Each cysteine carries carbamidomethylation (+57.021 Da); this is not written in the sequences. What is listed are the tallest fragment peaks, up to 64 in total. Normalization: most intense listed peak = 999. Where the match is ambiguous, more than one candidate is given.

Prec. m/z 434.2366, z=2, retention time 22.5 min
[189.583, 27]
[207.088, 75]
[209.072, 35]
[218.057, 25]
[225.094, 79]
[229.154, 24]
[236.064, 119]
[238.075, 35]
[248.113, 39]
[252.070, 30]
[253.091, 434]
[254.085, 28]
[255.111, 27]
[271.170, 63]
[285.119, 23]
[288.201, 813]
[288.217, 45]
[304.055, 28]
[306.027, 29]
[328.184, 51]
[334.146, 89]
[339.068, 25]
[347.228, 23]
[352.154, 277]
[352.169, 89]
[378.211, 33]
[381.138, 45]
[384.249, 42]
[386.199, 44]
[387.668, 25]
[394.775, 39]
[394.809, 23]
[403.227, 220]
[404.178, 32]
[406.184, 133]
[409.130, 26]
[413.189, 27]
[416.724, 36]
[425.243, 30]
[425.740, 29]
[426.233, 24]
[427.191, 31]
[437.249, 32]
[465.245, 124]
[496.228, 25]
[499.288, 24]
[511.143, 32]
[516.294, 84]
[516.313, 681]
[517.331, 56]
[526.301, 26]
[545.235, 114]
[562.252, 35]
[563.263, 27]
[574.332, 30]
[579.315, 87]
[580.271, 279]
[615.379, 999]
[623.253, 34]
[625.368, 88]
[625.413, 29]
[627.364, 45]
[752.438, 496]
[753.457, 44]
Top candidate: DHVLDIR
Confidence: almost certain
Modifications: none | Precursor error: -2.7 ppm | Cleavages seen: 5 of 6 | From protein: 7-cyano-7-deazaguanine synthase (queC, B8H3X3) | Protein positions: 72-78 | Species: Caulobacter vibrioides | Precursor neutral mass: 866.459 Da
Identified fragments:
[189.583, 27] "?"
[207.088, 75] "?"
[209.072, 35] "?"
[218.057, 25] "?"
[225.094, 79] "a2"
[229.154, 24] "?"
[236.064, 119] "?"
[238.075, 35] "?"
[248.113, 39] "?"
[252.070, 30] "?"
[253.091, 434] "b2"
[254.085, 28] "?"
[255.111, 27] "?"
[271.170, 63] "?"
[285.119, 23] "?"
[288.201, 813] "y2"
[288.217, 45] "?"
[304.055, 28] "?"
[306.027, 29] "?"
[328.184, 51] "internal VLD"
[334.146, 89] "b3-H2O"
[339.068, 25] "?"
[347.228, 23] "?"
[352.154, 277] "?"
[352.169, 89] "?"
[378.211, 33] "?"
[381.138, 45] "?"
[384.249, 42] "?"
[386.199, 44] "y3-NH3"
[387.668, 25] "?"
[394.775, 39] "?"
[394.809, 23] "?"
[403.227, 220] "y3"
[404.178, 32] "?"
[406.184, 133] "?"
[409.130, 26] "?"
[413.189, 27] "?"
[416.724, 36] "?"
[425.243, 30] "?"
[425.740, 29] "?"
[426.233, 24] "?"
[427.191, 31] "?"
[437.249, 32] "a4"
[465.245, 124] "b4"
[496.228, 25] "?"
[499.288, 24] "y4-NH3"
[511.143, 32] "?"
[516.294, 84] "?"
[516.313, 681] "y4"
[517.331, 56] "?"
[526.301, 26] "?"
[545.235, 114] "?"
[562.252, 35] "b5-H2O"
[563.263, 27] "?"
[574.332, 30] "?"
[579.315, 87] "?"
[580.271, 279] "b5"
[615.379, 999] "y5"
[623.253, 34] "?"
[625.368, 88] "?"
[625.413, 29] "?"
[627.364, 45] "?"
[752.438, 496] "y6"
[753.457, 44] "?"

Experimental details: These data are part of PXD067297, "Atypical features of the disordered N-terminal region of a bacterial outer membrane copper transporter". The sample originates from Caulobacter vibrioides NA1000. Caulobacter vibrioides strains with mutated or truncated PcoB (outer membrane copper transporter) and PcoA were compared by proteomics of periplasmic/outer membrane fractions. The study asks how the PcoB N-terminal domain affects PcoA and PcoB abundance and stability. Experimental condition: strain: NA1000; medium: PYE. Digested with trypsin. MS instrument: timsTOF Pro.